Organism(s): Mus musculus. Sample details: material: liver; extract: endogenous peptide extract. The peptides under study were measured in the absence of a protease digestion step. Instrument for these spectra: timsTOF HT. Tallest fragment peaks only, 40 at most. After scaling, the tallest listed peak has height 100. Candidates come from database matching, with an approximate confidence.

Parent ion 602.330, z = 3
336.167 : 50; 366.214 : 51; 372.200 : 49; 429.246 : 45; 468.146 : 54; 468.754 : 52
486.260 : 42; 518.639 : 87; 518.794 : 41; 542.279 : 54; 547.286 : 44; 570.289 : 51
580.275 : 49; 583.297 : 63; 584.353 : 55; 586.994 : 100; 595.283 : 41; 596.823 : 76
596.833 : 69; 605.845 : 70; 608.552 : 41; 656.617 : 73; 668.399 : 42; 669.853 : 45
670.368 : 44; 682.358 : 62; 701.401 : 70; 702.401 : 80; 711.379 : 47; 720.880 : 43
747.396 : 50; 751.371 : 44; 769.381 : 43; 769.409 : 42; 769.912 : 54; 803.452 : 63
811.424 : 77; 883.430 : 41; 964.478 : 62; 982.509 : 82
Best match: RGASPNVSNVKVETPLH
Est. probability: 0.99
Matched intensity: 33%
Cleavages seen: 8 of 16
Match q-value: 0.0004
Protein: Ankyrin-1 (Ank1, Q02357)
Protein's organism: Mus musculus
Neutral mass: 1803.968 Da
Order not shown by the fragments: R1-S4, P5-N6, K11-E13, P15-H17
Ion assignments: y(3) = 366.21, b(4) = 372.20, int(SNVK) = 429.25, y(9)^2 = 518.79, b(11)-17^2 = 547.29, b(6) = 583.30, b(12)-17^2 = 596.82, b(13)^2 = 669.85, b(7) = 682.36, b(14)-18^2 = 711.38, b(8)-18 = 751.37, b(8) = 769.41, b(9) = 883.43, b(10) = 982.51